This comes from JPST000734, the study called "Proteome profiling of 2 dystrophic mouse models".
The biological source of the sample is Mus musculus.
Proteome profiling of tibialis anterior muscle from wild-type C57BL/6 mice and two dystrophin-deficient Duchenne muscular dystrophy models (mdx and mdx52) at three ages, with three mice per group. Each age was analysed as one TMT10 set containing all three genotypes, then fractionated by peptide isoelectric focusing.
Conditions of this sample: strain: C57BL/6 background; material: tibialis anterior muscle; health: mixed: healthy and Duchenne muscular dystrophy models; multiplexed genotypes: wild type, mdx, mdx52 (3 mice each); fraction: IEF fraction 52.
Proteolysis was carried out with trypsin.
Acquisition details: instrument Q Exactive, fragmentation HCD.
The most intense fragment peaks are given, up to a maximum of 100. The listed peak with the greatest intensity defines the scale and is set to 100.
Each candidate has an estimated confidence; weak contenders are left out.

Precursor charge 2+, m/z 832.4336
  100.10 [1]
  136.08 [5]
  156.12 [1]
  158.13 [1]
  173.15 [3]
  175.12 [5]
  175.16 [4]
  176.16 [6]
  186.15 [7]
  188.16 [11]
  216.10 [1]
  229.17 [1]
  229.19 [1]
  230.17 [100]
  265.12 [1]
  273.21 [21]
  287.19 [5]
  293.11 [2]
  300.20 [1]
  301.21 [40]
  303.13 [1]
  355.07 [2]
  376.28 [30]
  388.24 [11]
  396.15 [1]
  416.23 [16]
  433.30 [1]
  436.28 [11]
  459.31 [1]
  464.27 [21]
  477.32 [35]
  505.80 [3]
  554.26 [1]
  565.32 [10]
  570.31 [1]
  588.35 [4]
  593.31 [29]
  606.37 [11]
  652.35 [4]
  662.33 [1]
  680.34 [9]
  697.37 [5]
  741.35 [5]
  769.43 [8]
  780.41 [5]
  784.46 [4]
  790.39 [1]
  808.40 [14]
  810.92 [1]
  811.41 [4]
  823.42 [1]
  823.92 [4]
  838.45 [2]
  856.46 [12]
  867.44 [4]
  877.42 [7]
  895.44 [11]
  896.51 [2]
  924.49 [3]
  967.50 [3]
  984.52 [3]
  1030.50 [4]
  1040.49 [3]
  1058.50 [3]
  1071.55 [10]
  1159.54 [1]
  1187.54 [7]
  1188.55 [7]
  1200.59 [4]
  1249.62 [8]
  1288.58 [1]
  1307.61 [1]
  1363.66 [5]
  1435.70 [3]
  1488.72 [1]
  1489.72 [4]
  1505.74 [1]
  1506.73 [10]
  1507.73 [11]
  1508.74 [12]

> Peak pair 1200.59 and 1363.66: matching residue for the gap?
The two peaks differ by 163.07; this matches tyrosine (Y), residue mass 163.06.

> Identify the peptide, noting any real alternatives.
(tmt)-AYESQSYETK(tmt)
ID confidence: almost certain
Other contenders: none

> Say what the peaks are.
230.17 [tag ion] | 301.21 [b1] | 477.32 [y2] | 376.28 [y1] | 593.31 [b3] | 273.21 [a1] | 464.27 [b2] | 808.40 [b5] | 856.46 [y5] | 606.37 [y3] | 895.44 [b6] | 436.28 [a2] | 565.32 [a3] | 1071.55 [y7] | 680.34 [b4] | 769.43 [y4] | 1188.55 [b8 isotope] | 877.42 [b6-18] | 1187.54 [b8] | 136.08 [imm. Y] | 780.41 [a5] | 1363.66 [y9] | 1030.50 [a7] | 823.92 [precursor-17^2+] | 588.35 [y3-18] | 867.44 [a6] | 652.35 [a4] | 1200.59 [y8] | 984.52 [y6] | 1058.50 [b7] | 967.50 [y6-17] | 1040.49 [b7-18] | 293.11 [int(YE)] | 838.45 [y5-18] | 790.39 [b5-18] | 265.12 [int(YE-28)] | 459.31 [y2-18] | 662.33 [b4-18] | 1288.58 [b9] | 216.10 [int(SQ)] | 823.42 [precursor-18^2+] | 1159.54 [a8] | 303.13 [int(SQS)]